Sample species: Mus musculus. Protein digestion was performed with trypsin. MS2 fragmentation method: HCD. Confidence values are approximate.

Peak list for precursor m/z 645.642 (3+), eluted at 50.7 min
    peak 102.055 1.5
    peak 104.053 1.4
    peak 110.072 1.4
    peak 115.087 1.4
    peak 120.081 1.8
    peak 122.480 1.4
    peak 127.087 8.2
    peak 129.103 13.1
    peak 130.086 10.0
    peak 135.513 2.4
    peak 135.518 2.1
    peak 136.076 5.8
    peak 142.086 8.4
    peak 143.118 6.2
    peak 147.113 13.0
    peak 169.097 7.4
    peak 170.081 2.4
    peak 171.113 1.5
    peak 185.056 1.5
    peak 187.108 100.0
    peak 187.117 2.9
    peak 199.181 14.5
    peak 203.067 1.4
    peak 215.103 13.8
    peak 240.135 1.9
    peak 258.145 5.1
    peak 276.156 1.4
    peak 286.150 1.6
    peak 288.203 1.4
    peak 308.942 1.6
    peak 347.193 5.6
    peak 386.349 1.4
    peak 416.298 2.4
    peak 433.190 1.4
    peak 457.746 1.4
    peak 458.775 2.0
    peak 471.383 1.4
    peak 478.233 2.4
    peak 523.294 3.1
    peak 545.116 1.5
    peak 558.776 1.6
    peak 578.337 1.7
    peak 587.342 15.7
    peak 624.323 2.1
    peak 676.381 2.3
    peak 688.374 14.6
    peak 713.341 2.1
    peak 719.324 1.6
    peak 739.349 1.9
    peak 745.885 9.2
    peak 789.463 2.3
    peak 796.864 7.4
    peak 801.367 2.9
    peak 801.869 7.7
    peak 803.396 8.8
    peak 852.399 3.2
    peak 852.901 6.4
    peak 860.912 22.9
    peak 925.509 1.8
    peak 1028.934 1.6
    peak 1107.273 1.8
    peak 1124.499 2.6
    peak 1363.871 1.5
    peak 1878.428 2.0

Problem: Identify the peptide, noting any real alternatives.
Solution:
1. DVDDDSDERVLMERLK (prob. 0.99)

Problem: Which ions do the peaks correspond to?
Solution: 102.055 = E immonium, 104.053 = M immonium, 129.103 = y1-H2O, 130.086 = y1-NH3, 147.113 = y1, 185.056 = internal-DS-H2O, 187.108 = a2, 203.067 = internal-DS, 215.103 = b2, 286.150 = internal-ER, 416.298 = y3, 578.337 = y9-H2O++, 587.342 = y9++, 676.381 = y5, 688.374 = y11++, 745.885 = y12++, 789.463 = y6, 803.396 = y13++, 852.399 = y14-NH3++, 852.901 = y14-NH3++ isotope, 860.912 = y14++

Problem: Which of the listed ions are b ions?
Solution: b2.

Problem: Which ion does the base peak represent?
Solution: Identity of m/z 187.108: a2 - the first 2 residues (DV), charge 1+, minus CO.

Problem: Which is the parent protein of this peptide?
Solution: ATP-binding cassette sub-family F member 1 (Abcf1, Q6P542), residues 85 to 100.

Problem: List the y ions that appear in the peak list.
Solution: y1, y3, y5, y6, y9, y11, y12, y13 and y14.